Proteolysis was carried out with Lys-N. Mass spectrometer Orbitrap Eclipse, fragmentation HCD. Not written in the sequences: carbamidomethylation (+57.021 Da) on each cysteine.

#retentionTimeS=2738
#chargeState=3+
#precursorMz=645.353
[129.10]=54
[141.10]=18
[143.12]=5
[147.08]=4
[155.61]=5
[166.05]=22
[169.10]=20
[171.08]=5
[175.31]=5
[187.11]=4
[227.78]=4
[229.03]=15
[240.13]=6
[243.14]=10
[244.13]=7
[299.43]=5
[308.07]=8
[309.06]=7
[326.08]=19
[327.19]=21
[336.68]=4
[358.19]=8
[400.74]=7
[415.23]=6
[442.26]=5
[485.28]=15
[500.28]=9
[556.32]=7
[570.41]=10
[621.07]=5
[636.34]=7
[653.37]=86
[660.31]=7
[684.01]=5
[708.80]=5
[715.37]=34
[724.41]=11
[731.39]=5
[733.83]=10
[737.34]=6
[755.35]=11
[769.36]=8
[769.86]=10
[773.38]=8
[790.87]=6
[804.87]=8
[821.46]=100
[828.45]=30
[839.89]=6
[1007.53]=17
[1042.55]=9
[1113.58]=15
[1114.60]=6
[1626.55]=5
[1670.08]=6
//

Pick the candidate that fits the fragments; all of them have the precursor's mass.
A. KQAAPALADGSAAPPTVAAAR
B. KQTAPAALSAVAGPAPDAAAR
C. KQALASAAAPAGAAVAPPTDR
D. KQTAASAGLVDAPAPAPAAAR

The peptide is KQTAASAGLVDAPAPAPAAAR (D). Matches among the b and y ions: 0 for A, 0 for B, 0 for C and 14 for D.

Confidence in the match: very high
Explained peaks: 141.10 [int AP-CO] | 169.10 [int AP] | 240.13 [b(2)-NH3] | 243.14 [y(5)^2] | 244.13 [int TAA] | 327.19 [y(7)^2] | 358.19 [b(8)^2] | 485.28 [y(5)] | 500.28 [b(5)] | 556.32 [y(6)] | 636.34 [y(7)-NH3] | 653.37 [y(7)] | 715.37 [b(8)] | 724.41 [y(8)] | 821.46 [y(9)] | 828.45 [b(9)] | 1007.53 [y(11)] | 1042.55 [b(11)] | 1113.58 [b(12)]